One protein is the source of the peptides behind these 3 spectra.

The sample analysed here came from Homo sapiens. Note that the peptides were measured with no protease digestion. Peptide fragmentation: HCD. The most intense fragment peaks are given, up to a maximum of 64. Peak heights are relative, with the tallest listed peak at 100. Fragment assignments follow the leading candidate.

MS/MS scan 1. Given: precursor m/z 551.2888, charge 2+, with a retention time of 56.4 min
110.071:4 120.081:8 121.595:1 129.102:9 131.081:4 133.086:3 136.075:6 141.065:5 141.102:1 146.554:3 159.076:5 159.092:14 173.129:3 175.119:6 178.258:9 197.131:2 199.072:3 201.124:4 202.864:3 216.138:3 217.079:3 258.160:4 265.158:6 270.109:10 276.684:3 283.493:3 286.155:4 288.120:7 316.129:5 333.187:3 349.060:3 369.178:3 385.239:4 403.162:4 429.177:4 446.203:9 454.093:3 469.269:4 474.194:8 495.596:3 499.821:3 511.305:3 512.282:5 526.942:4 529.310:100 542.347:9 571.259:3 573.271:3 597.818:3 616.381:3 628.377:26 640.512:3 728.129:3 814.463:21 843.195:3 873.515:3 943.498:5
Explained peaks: 175.119 y1 +R; 333.187 y3 +SA; 529.310 y5 +PV; 265.158 y5^2; 628.377 y6 +V; 814.463 y7 +W; 943.498 y8 +E; 159.076 b2 +AS; 288.120 b3 +E; 474.194 b4 +W; 573.271 b5 +V; 512.282 y5-NH3; 141.065 b2-H2O; 270.109 b3-H2O; 131.081 a2; 446.203 a4; 258.160 internal WV-CO; 286.155 internal WV; 316.129 internal EW; 403.162 internal SEW; 159.092 imm W
Proposed sequence: ASEWVPVSAR
Chance of being right: 0.99

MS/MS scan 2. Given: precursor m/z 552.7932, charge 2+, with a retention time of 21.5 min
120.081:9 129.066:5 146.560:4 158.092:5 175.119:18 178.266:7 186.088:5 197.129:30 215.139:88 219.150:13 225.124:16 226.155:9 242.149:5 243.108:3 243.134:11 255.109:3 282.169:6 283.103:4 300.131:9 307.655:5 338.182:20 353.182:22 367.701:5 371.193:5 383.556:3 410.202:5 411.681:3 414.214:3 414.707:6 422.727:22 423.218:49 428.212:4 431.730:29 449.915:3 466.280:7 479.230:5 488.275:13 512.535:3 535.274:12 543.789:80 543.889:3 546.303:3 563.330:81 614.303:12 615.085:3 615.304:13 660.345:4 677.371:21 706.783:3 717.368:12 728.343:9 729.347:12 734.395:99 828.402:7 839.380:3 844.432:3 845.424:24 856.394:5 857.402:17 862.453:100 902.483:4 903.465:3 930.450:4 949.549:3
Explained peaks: 175.119 y1 +R; 338.182 y2 +Y; 466.280 y3 +K; 563.330 y4 +P; 282.169 y4^2; 677.371 y5 +N; 734.395 y6 +G; 367.701 y6^2; 862.453 y7 +Q; 431.730 y7^2; 488.275 y8^2 +I; 243.134 b2 +EI; 371.193 b3 +Q; 428.212 b4 +G; 158.092 y1-NH3; 546.303 y4-NH3; 660.345 y5-NH3; 717.368 y6-NH3; 845.424 y7-NH3; 423.218 y7-NH3^2; 225.124 b2-H2O; 353.182 b3-H2O; 410.202 b4-H2O; 215.139 a2; 543.789 p-H2O^2; 186.088 internal QG; 226.155 internal PK; 242.149 internal IQ; 300.131 internal QGN
Proposed sequence: EIQGNPKYR
Chance of being right: 0.99

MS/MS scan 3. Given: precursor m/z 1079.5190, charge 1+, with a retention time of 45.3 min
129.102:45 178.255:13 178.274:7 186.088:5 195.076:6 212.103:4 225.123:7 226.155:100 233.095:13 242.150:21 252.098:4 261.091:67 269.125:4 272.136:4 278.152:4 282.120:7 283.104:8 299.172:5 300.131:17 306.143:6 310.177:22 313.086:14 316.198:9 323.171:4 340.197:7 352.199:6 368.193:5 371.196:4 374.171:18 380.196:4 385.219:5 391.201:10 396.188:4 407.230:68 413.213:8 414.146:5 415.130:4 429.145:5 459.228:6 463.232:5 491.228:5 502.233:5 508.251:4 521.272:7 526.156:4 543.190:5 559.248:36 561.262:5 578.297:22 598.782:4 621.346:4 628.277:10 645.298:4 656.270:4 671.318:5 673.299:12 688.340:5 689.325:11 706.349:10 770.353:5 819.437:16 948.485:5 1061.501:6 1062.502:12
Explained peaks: 310.177 y2 +KY; 407.230 y3 +P; 521.272 y4 +N; 578.297 y5 +G; 706.349 y6 +Q; 819.437 y7 +I; 948.485 y8 +E; 261.091 b2 +ME; 374.171 b3 +I; 502.233 b4 +Q; 673.299 b6 +GN; 770.353 b7 +P; 561.262 y5-NH3; 689.325 y6-NH3; 656.270 b6-NH3; 233.095 a2; 1061.501 p-H2O; 1062.502 p-NH3; 186.088 internal QG; 212.103 internal NP; 226.155 internal PK; 242.150 internal IQ; 269.125 internal GNP; 299.172 internal IQG; 300.131 internal QGN; 340.197 internal NPK; 371.196 internal EIQ; 413.213 internal IQGN
Proposed sequence: MEIQGNPKY
Chance of being right: 0.99

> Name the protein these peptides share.
Myosin-binding protein H (MYBPH, Q13203).

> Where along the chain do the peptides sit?
ASEWVPVSAR (114-123), MEIQGNPKY (420-428), EIQGNPKYR (421-429).

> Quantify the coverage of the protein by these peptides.
Sequence coverage is 4% (20 of 477 residues).